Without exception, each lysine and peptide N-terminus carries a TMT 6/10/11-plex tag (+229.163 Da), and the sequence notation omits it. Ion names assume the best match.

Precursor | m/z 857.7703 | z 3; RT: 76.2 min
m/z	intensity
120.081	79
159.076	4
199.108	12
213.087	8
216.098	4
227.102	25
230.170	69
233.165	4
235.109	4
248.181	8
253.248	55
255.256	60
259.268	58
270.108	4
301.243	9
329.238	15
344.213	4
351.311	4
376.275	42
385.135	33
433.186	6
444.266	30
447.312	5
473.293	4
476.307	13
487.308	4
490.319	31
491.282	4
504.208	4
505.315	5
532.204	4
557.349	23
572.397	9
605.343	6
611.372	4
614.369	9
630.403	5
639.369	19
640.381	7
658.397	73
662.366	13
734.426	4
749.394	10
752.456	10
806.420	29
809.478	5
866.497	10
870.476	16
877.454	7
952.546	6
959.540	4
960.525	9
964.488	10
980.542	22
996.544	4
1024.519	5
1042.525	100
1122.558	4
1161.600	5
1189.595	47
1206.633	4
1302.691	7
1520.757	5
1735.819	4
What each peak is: 376.275 y1 +K; 490.319 y2 +N; 605.343 y3 +D; 662.366 y4 +G; 749.394 y5 +S; 806.420 y6 +G; 877.454 y7 +A; 964.488 y8 +S; 1122.558 y10 +SA; 329.238 b1 +V; 444.266 b2 +D; 557.349 b3 +L; 658.397 b4 +T; 870.476 b6 +PD; 1042.525 b8 +GD; 1189.595 b9 +F; 473.293 y2-NH3; 640.381 b4-H2O; 1024.519 b8-H2O; 301.243 a1; 630.403 a4; 1161.600 a9; 159.076 int. SA; 199.108 int. TP; 213.087 int. PD; 216.098 int. SAG; 235.109 int. FS; 270.108 int. PDG; 385.135 int. PDGD; 532.204 int. PDGDF; 120.081 imm(F); 230.170 intact tag
Proposed peptide: VDLTPDGDFIFSASAGSGDNK
Chance of being right: 99%
Next best: none
Modified residues: only the fixed ones; Molecular formula: C107[13C]8H177N25[15N]2O39; Theoretical neutral mass: 2570.2906 Da; Precursor mass error: -0.6 ppm; Share of listed intensity explained: 65%; Protein: Co-chaperone protein p23 (KIW84_030986, A0A9D4XR91); Taxon: Pisum sativum; Neutral mass: 2570.289 Da; Order taken from the database: P5-D6, G7-D8, I10-F11, S12-A13

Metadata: Taxonomy: Lathyrus oleraceus subsp. oleraceus. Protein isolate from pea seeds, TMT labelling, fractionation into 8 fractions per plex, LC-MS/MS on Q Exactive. Proteins were cut into peptides with trypsin. What were the spectra measured on? Q Exactive.